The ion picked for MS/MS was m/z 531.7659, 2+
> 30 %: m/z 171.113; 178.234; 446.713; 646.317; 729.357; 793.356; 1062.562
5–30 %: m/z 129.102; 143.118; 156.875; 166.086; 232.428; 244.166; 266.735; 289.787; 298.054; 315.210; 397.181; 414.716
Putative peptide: VAVM[+15.9949]GANEAGK
Confidence in the match: 0.90
Other possibilities: -
PTMs: oxidation on M4
Molecular formula: C43H75N13O16S
Mass error: -0.3 ppm
Explained intensity: 61%
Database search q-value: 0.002
Residues the ladder does not order: V1-A2, G5-K11
Ions assigned:
129.102: y1-18
143.118: a2
171.113: b2
397.181: y8(2+)
414.716: y9-64(2+)
446.713: y9(2+)
646.317: y7
729.357: y8-64
793.356: y8

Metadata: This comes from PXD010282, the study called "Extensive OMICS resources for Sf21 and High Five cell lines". Species in the dataset: Spodoptera frugiperda and Trichoplusia ni. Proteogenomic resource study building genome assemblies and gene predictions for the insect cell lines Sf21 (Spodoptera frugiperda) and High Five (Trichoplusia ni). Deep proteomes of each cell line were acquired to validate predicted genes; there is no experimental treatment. Conditions of this sample: strain: High Five; material: cells; extract: tryptic peptides, high pH reversed-phase prefractionated; method: MaxQuant Andromeda peak list, HCD FTMS. The digestion used trypsin. Processing: isotope clusters collapsed and converted to charge 1; other peaks left as measured.